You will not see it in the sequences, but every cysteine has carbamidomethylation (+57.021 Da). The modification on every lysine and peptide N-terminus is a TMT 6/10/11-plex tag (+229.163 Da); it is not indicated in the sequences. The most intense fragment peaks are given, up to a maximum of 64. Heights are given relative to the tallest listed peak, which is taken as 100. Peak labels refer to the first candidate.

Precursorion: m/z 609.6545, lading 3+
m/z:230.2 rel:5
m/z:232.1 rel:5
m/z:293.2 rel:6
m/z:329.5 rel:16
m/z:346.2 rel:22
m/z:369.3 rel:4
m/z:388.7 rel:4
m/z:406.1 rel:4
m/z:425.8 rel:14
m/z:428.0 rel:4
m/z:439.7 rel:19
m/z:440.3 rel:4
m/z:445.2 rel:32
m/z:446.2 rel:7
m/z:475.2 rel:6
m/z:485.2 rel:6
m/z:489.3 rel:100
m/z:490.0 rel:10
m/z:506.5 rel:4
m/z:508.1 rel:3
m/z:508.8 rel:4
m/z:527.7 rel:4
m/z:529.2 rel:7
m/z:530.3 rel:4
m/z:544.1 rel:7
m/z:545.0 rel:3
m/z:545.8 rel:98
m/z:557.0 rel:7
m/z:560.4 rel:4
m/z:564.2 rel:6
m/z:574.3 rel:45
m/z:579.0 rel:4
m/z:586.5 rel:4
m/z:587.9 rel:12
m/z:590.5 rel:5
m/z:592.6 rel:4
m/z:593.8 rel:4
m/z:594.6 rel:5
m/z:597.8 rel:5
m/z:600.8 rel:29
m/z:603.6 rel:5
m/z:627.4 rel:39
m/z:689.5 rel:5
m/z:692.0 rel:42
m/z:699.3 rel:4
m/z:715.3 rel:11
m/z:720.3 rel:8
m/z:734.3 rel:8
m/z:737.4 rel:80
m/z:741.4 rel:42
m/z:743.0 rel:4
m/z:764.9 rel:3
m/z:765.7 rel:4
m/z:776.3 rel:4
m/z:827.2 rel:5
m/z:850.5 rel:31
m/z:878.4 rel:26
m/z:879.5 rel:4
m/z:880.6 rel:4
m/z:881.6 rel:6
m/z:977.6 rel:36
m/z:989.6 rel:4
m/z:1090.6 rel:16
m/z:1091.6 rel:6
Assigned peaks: {"y2": 232.1, "y3": 346.2, "y4": 445.2, "y5": 574.3, "y6": 737.4, "y7": 850.5, "y7(2+)": 425.8, "y8(2+)": 475.2, "b3": 529.2, "b5": 715.3, "b6": 878.4, "b6(2+)": 439.7, "b7": 977.6, "b7(2+)": 489.3, "b8": 1090.6, "b8(2+)": 545.8, "b9(2+)": 627.4, "b10(2+)": 692.0, "b11(2+)": 741.4, "y4+i": 446.2, "b6+i": 879.5, "b8+i": 1091.6}
Putative peptide: EVAADYVLYEVNGR
Chance of being right: 99%
Modifications: only the fixed ones | Theoretical neutral mass: 1825.9413 Da | Mass error: +0.2 ppm | Backbone bonds with an ion: 9 of 13 | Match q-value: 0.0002 | Protein match: CATSPERD/E C-terminal domain-containing protein (PAPYR_2962, A0ABQ8UTP0) | Residues: 888-901 | Observed mass: 1825.942 Da | Order not fixed by the main ion series: E1-A3, A4-D5, G13-R14

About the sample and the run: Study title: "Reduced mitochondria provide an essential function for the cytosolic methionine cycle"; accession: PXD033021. Sample from Paratrimastix pyriformis. Experimental condition: material: cells; tmt channels: differential centrifugation subcellular fractions (LOPIT). The protein sample was treated with trypsin for digestion. Instrument: Orbitrap Fusion; fragmentation: CID. Expect fragment mass errors of up to 0.5 m/z.